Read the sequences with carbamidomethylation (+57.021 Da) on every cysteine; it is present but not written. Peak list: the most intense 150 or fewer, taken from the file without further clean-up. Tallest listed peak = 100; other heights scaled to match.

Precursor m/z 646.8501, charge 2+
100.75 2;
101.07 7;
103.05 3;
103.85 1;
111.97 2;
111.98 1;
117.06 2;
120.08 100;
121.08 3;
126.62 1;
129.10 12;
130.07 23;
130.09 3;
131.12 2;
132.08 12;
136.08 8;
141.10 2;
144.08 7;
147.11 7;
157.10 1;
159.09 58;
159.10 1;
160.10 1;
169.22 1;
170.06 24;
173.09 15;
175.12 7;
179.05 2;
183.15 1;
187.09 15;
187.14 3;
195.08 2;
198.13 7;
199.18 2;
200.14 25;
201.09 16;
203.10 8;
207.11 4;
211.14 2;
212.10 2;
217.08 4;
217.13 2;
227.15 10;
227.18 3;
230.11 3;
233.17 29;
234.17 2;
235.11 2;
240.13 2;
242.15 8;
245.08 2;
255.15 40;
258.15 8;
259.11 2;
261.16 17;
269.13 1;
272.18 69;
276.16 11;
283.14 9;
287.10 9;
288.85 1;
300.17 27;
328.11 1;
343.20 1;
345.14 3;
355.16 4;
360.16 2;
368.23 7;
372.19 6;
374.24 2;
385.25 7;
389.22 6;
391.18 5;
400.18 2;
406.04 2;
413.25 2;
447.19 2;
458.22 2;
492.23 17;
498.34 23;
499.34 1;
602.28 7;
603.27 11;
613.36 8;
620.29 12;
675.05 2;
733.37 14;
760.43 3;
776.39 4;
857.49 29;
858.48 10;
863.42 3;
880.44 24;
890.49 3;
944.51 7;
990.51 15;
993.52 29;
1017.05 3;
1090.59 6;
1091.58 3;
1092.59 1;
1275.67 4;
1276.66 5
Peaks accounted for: y1 +K = 147.11, y2 +E = 276.16, y3 +D = 391.18, y4 +T = 492.23, y5 +Q = 620.29, y6 +I = 733.37, y7 +F = 880.44, y8 +L = 993.52, b2 +WL = 300.17, b3 +L = 413.25, y1-H2O = 129.10, y1-NH3 = 130.09, y2-H2O = 258.15, y5-H2O = 602.28, y5-NH3 = 603.27, y7-NH3 = 863.42, a2 = 272.18, a3 = 385.25, int. LL-CO = 199.18, int. QT-H2O = 212.10, int. TD = 217.08, int. LL = 227.18, int. QT = 230.11, int. LF-CO = 233.17, int. IQ = 242.15, int. DE = 245.08, int. LF = 261.16, int. IQT = 343.20, int. QTD = 345.14, int. LLF = 374.24, int. FIQ = 389.22, int. IQTD = 458.22, imm. Q = 101.07, imm. F = 120.08, imm. W = 159.09, imm. F isotope = 121.08, imm. W isotope = 160.10, int. LF-CO isotope = 234.17
ID: WLLFIQTDEK
Estimated probability: 99%
Monoisotopic mass: 1291.6812 Da | Precursor error: +3.4 ppm | Matched intensity: 55% | Backbone bonds with an ion: 8 of 9

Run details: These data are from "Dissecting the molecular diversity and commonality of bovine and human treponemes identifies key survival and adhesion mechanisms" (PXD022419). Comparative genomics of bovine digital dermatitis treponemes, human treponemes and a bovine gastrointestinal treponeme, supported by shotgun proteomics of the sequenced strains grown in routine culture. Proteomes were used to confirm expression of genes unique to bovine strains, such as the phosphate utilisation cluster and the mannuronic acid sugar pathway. Sample details: organism: Treponema pedis; material: cell pellet. Protein digestion was performed with trypsin. Spectra from Q Exactive.